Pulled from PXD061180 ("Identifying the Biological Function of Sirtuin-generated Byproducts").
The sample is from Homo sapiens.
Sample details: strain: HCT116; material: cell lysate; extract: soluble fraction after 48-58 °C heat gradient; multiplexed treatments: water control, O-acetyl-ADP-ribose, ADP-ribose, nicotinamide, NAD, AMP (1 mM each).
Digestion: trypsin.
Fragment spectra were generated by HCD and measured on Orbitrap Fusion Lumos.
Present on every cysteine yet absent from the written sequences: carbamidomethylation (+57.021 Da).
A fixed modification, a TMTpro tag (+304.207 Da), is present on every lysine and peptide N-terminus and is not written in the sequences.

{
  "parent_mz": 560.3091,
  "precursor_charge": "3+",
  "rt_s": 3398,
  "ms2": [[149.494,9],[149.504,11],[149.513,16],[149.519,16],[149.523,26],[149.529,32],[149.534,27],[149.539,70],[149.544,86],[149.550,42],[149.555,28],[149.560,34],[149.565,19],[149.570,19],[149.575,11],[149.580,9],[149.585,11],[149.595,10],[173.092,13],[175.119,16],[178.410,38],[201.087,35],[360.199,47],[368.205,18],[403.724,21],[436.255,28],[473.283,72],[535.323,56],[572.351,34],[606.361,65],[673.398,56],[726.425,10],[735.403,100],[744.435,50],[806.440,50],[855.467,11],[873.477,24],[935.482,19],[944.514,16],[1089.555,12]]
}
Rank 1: MVAEAEATVLGQR [99%]
Modifications: only the fixed ones
Formula: C65[13C]7H124N18[15N]2O23S
Explained intensity: 56%
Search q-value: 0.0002
Protein: Cingulin (CGN, Q9P2M7)
Residues: 705-717
Protein's organism: Homo sapiens
Ions assigned: 735.403 -> b(4); 473.283 -> y(4); 606.361 -> b(3); 673.398 -> y(6); 535.323 -> b(2); 744.435 -> y(7); 806.440 -> b(5); 360.199 -> y(3); 201.087 -> internal AE; 572.351 -> y(5); 436.255 -> b(1); 873.477 -> y(8); 935.482 -> b(6); 944.514 -> y(9); 175.119 -> y(1); 173.092 -> internal AT; 1089.555 -> b(8)-H2O; 855.467 -> y(8)-H2O; 726.425 -> y(7)-H2O